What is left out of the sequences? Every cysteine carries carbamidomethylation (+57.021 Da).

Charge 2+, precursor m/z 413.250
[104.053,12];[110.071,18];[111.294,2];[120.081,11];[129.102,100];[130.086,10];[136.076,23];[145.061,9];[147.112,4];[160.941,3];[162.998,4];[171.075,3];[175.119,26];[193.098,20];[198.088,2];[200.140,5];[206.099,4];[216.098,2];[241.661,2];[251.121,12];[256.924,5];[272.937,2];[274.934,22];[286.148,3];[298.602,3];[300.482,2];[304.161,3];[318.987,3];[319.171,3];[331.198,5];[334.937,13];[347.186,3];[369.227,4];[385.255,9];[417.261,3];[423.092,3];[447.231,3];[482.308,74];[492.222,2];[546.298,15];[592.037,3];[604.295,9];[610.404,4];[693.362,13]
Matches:
1) SGAKPPLR: 0.98
Chemical formula: C36H64N12O10
Calculated mass: 824.4868 Da
Share of listed intensity explained: 27%
Bond coverage: 5 of 7
Protein match: ER degradation-enhancing alpha-mannosidase-like protein 3 (EDEM3, Q9BZQ6)
Observed mass: 824.485 Da
Residues the ladder does not order: S1-G2, P6-L7
Matched peaks:
[104.053,12] "n/a";[110.071,18] "n/a";[111.294,2] "n/a";[120.081,11] "n/a";[129.102,100] "n/a";[130.086,10] "n/a";[136.076,23] "n/a";[145.061,9] "b2";[147.112,4] "n/a";[160.941,3] "n/a";[162.998,4] "n/a";[171.075,3] "n/a";[175.119,26] "y1";[193.098,20] "n/a";[198.088,2] "b3-H2O";[200.140,5] "n/a";[206.099,4] "n/a";[216.098,2] "b3";[241.661,2] "y4(2+)";[251.121,12] "n/a";[256.924,5] "n/a";[272.937,2] "n/a";[274.934,22] "n/a";[286.148,3] "n/a";[298.602,3] "n/a";[300.482,2] "n/a";[304.161,3] "n/a";[318.987,3] "n/a";[319.171,3] "n/a";[331.198,5] "n/a";[334.937,13] "n/a";[347.186,3] "n/a";[369.227,4] "n/a";[385.255,9] "y3";[417.261,3] "n/a";[423.092,3] "n/a";[447.231,3] "n/a";[482.308,74] "y4";[492.222,2] "n/a";[546.298,15] "n/a";[592.037,3] "n/a";[604.295,9] "n/a";[610.404,4] "y5";[693.362,13] "n/a"

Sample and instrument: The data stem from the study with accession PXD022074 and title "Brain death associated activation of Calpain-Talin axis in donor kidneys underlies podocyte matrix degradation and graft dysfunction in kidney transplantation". The analysed material came from Homo sapiens. Sample details: run type: fraction series; material: kidney cortex biopsy, pooled; fraction: gel slice 07. enzyme=trypsin. Instrument of acquisition: Q Exactive HF.